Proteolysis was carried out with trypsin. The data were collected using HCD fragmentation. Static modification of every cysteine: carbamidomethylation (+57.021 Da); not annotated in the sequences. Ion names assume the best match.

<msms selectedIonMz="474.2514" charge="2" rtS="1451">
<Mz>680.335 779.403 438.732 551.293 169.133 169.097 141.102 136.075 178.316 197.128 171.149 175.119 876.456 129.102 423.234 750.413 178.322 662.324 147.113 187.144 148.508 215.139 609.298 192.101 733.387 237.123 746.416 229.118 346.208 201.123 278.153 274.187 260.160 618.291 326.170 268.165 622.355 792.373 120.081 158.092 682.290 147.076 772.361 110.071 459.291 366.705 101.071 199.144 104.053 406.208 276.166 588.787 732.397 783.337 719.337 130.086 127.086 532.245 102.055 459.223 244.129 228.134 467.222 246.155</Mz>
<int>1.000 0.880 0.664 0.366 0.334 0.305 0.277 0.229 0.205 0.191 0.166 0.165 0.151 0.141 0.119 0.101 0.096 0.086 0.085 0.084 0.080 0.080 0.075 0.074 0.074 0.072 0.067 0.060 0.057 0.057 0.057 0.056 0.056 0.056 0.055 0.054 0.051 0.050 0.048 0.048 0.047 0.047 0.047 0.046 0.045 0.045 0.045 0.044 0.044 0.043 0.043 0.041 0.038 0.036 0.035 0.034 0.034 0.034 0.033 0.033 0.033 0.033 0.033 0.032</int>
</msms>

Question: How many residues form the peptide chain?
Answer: 8 residues.

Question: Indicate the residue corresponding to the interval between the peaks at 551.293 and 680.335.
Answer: Delta = 129.042; match: glutamate (E) (residue mass 129.043).

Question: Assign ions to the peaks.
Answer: 175.12 is y1 | 276.17 is y2 | 423.23 is y3 | 551.29 is y4 | 680.34 is y5 | 779.40 is y6 | 876.46 is y7 | 438.73 is y7(2+) | 169.10 is b2 | 268.17 is b3 | 158.09 is y1-NH3 | 406.21 is y3-NH3 | 662.32 is y5-H2O | 141.10 is a2 | 169.13 is PV-CO internal | 197.13 is PV internal | 201.12 is VE-CO internal | 229.12 is VE internal | 326.17 is PVE internal | 101.07 is immonium Q | 102.06 is immonium E | 120.08 is immonium F

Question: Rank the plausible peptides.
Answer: APVEQFTR 99%
Likely interfering peptide: VVQYLAQK [z=2] - 147.11 is y1 | 199.14 is b2 | 346.21 is y3 | 459.29 is y4 | 622.36 is y5 | 750.41 is y6